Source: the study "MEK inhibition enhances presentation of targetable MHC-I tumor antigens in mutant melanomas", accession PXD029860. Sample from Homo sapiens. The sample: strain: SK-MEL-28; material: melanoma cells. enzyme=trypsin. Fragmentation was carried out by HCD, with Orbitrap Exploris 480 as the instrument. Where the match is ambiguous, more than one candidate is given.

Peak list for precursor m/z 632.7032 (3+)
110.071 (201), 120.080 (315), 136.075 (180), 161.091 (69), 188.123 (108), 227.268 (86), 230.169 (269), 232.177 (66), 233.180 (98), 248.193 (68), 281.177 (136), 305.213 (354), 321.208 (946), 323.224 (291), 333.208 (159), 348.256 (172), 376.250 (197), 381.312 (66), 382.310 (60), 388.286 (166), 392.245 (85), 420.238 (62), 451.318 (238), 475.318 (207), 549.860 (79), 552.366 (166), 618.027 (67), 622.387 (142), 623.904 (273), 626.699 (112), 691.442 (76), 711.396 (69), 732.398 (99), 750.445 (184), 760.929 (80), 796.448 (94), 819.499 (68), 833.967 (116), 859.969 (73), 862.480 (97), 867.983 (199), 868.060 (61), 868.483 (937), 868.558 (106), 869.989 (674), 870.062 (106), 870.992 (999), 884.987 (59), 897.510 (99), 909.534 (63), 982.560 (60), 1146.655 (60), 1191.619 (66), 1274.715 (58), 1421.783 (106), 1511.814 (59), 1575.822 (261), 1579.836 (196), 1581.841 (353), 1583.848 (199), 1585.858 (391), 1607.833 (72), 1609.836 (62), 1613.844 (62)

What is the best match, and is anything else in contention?
(+304.21)-AVFQFYQRTK(+304.21) [0.99]

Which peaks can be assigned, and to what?
y1 = 451.318 | y2 = 552.366 | y6 = 1146.655 | y7 = 1274.715 | y8 = 1421.783 | y8(2+) = 711.396 | y9(2+) = 760.929 | b1 = 376.250 | b2 = 475.318 | b3 = 622.387 | b4 = 750.445 | b5 = 897.510 | y3-NH3 = 691.442 | y4-NH3 = 819.499 | y5-NH3 = 982.560 | a1 = 348.256 | precursor-H2O(3+) = 626.699 | imm. F = 120.080 | imm. Y = 136.075 | whole tag = 305.213